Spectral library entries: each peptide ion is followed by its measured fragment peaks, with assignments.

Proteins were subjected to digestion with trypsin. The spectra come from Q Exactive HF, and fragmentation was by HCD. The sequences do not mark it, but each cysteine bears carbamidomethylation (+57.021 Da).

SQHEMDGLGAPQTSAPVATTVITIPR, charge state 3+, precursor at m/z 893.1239
136.075	19	?
169.133	12	PV-CO internal
181.097	7	?
185.164	11	VI-CO internal
197.128	7	PV internal
213.159	13	VI internal
226.118	25	PQ internal
272.171	10	y2
292.129	9	?
309.156	8	PQT-H2O internal
327.166	13	PQT internal
378.176	7	?
467.224	10	?
482.197	7	b4
486.305	6	y4
568.271	6	?
584.358	10	y11++
599.387	12	y5
698.456	8	y6
728.267	6	b6
799.504	11	y7
849.449	7	?
898.369	14	b8
900.552	17	y8
906.466	17	?
955.392	16	b9
971.589	24	y9
998.437	7	a10
1026.428	62	b10
1053.498	6	?
1070.657	7	y10
1124.529	7	?
1167.710	100	y11
1238.749	11	y12
1291.627	6	?
1325.778	12	y13
1426.830	7	y14
1459.657	7	?
1493.717	12	?
1510.668	6	b15
Probability: 99%

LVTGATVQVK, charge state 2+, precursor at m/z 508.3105
120.081	10	?
129.102	49	y1-H2O
130.086	8	y1-NH3
136.076	25	?
143.118	7	?
147.113	15	y1
157.133	17	?
159.077	10	TG internal
171.113	6	?
173.128	7	VT-CO internal
175.119	22	?
185.129	12	?
185.165	100	a2
201.123	9	VT internal
213.160	30	b2
230.114	6	TGA internal
242.150	7	?
256.166	6	?
356.231	6	y3-H2O
357.214	7	y3-NH3
374.241	10	y3
383.678	12	?
412.220	8	?
473.312	6	y4
505.313	6	?
538.233	11	?
540.278	7	?
558.287	6	?
574.357	11	y5
613.370	6	?
618.395	11	?
645.396	9	y6
647.311	10	?
661.361	6	?
702.415	22	y7
746.456	9	?
760.400	8	?
803.463	74	y8
813.446	6	?
831.436	17	?
Probability: 99%

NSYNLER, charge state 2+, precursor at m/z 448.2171
120.081	4	?
129.066	12	?
129.102	5	?
136.076	54	immonium Y
139.050	4	?
156.077	7	?
157.061	24	?
174.087	47	a2
175.119	33	y1
184.072	7	b2-H2O
188.071	6	?
202.082	27	b2
223.108	22	?
233.092	8	?
261.087	13	?
269.126	3	?
278.114	6	YN internal
286.150	4	y2-H2O
287.136	6	y2-NH3
301.082	4	?
303.098	7	?
304.162	17	y2
320.123	10	?
347.135	5	b3-H2O
365.146	6	b3
400.220	5	y3-NH3
416.701	14	?
417.250	29	y3
496.251	3	?
497.238	3	?
514.261	23	y4-NH3
531.288	100	y4
542.261	8	?
677.326	8	y5-NH3
694.352	95	y5
694.507	4	?
761.359	4	?
763.372	5	y6-H2O
781.384	38	y6
791.368	69	?
Probability: 99%

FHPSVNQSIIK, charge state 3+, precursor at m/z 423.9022
120.081	71	immonium F
129.102	95	y1-H2O
130.086	51	y1-NH3
136.076	62	?
143.118	14	?
147.113	89	y1
157.133	40	?
166.061	12	?
173.128	26	?
175.119	39	?
185.129	18	?
185.164	35	?
199.180	18	?
201.123	100	?
204.134	21	?
217.134	37	?
223.108	17	?
245.128	11	?
257.138	17	a2
260.197	39	y2
261.644	14	?
268.108	23	?
270.650	16	?
275.171	16	?
285.134	97	b2
373.281	13	y3
460.314	23	y4
469.219	23	b4
513.291	18	?
513.785	25	?
549.314	34	?
550.273	16	b5-H2O
571.350	12	y5-NH3
603.309	37	?
632.346	18	?
633.346	33	?
634.348	46	?
664.341	73	?
733.416	34	?
735.378	71	?
Probability: 99%

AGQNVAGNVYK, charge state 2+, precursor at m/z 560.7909
129.066	22	b2
129.102	14	y1-H2O
130.086	7	y1-NH3
136.076	9	immonium Y
146.092	12	?
147.113	19	y1
186.087	16	GQ internal
186.123	8	NV-CO internal
214.118	8	NV internal
226.082	7	?
243.109	18	QN internal
257.124	15	b3
271.140	6	GNV internal
283.104	6	?
297.156	7	?
300.130	6	GQN internal
309.119	5	?
310.176	35	y2
311.175	7	?
314.182	9	?
325.151	7	?
326.145	8	?
342.177	18	QNV internal
354.137	15	b4-NH3
371.165	12	b4
408.188	8	?
409.245	8	y3
425.215	14	?
436.183	5	?
442.243	6	a5
453.209	7	b5-NH3
470.235	10	b5
487.756	11	?
488.267	5	?
555.290	6	?
580.309	35	y5
651.345	100	y6
750.414	26	y7
847.433	6	y8-NH3
864.456	40	y8
Probability: 99%